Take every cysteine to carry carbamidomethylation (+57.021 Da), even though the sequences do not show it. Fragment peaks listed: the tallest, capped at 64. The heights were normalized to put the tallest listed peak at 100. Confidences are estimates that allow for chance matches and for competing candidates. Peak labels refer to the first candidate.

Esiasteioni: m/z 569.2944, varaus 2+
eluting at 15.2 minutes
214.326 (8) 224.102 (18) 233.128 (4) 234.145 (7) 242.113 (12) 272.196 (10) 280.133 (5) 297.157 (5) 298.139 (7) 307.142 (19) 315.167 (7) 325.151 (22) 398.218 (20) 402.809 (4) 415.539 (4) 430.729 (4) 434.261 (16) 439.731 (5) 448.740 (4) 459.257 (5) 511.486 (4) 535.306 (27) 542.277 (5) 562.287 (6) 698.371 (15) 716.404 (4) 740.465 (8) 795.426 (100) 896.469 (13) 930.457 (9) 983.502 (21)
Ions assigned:
mz,ion
224.102,b3-H2O
234.145,y2
242.113,b3
325.151,b4-H2O
398.218,y6++
434.261,y3
439.731,y7-H2O++
448.740,y7++
535.306,y4
562.287,internal-PYTK[Lactyl]
698.371,y5
795.426,y6
896.469,y7
983.502,y8
Candidate: GPSTPYTK[Lactyl]SK, 0.75
Precursor neutral mass: 1136.574 Da

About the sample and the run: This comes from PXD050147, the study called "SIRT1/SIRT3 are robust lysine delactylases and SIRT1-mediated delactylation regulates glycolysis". Organism(s): Homo sapiens. The study asks whether the sirtuins SIRT1 and SIRT3 remove lysine lactylation (Kla) and which proteins they target. Proteins from wild-type, SIRT1 knockout and SIRT3 knockout HepG2 cells were digested, and lactylated or acetylated peptides were enriched with pan-specific antibodies and quantified. Sample details: strain: HepG2; material: cells; health: hepatoblastoma; genotype: SIRT1 knockout; extract: lysine lactylation peptide enrichment (pan anti-Kla). The proteins underwent trypsin digestion. The mass spectrometer used was Q Exactive HF, with HCD as the fragmentation method.